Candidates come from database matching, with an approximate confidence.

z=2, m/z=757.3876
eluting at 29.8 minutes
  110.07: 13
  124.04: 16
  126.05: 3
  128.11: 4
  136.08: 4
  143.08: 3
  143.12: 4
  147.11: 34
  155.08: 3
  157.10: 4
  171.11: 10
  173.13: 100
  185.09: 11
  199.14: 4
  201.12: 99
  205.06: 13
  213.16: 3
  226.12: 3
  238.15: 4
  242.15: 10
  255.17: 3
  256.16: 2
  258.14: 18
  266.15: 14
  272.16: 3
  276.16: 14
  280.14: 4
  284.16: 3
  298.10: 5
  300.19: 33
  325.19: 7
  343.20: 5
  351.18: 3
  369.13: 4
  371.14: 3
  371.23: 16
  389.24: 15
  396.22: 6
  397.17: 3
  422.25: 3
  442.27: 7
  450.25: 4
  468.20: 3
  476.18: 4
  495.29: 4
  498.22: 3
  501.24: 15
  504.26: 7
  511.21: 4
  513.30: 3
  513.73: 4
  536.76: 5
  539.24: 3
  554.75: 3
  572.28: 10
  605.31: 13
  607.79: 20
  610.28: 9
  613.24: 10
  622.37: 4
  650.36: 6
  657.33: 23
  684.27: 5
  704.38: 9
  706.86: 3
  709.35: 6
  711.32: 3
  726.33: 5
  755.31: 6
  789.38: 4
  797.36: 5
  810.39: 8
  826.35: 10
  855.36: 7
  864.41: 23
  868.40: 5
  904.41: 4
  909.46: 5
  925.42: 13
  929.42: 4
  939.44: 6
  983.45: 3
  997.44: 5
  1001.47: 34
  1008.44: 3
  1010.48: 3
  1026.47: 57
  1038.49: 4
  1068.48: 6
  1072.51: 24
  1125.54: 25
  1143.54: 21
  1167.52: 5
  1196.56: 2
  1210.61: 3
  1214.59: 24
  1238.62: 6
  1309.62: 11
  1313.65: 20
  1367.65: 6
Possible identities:
#1 TVVAAAHC(cam)VTDLEK | near certain, 99%
Monoisotopic mass: 1512.7606 Da; Intensity explained: 67%; Bond coverage: 13 of 13; Observed mass: 1512.761 Da; Order taken from the database: none
Peak labels: imm. H at 110.07, internal AA at 143.08, internal VA-CO at 143.12, y1 at 147.11, internal VA at 171.11, a2 at 173.13, internal VV at 199.14, b2 at 201.12, internal VAA at 242.15, y2-H2O at 258.14, y2 at 276.16, internal AAH at 280.14, internal HC(cam) at 298.10, b3 at 300.19, internal AAAH at 351.18, internal AHC(cam) at 369.13, b4 at 371.23, y3 at 389.24, internal HC(cam)V at 397.17, b5 at 442.27, internal AHC(cam)V at 468.20, internal C(cam)VTD at 476.18, b6-H2O at 495.29, y8^2+ at 501.24, y4 at 504.26, b6 at 513.30, y9^2+ at 536.76, y10^2+ at 572.28, y5 at 605.31, y11^2+ at 607.79, a7 at 622.37, b7 at 650.36, y12^2+ at 657.33, y6 at 704.38, y13^2+ at 706.86, b8 at 810.39, y7 at 864.41, b9 at 909.46, y8 at 1001.47, y9 at 1072.51, b11 at 1125.54, y10 at 1143.54, y11-H2O at 1196.56, y11 at 1214.59, b12 at 1238.62, y12 at 1313.65

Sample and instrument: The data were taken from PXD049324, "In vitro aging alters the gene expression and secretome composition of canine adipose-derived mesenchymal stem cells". Sampled organism(s): Canis lupus familiaris. The sample: strain: adipose-derived mesenchymal stem cells; material: secretome (conditioned culture medium); health: healthy donor; medium: serum-free DMEM low glucose, 48 h; extract: TCA/deoxycholate protein precipitation, trypsin digest. For digestion, trypsin was used. The instrument in this experiment was Q Exactive Plus.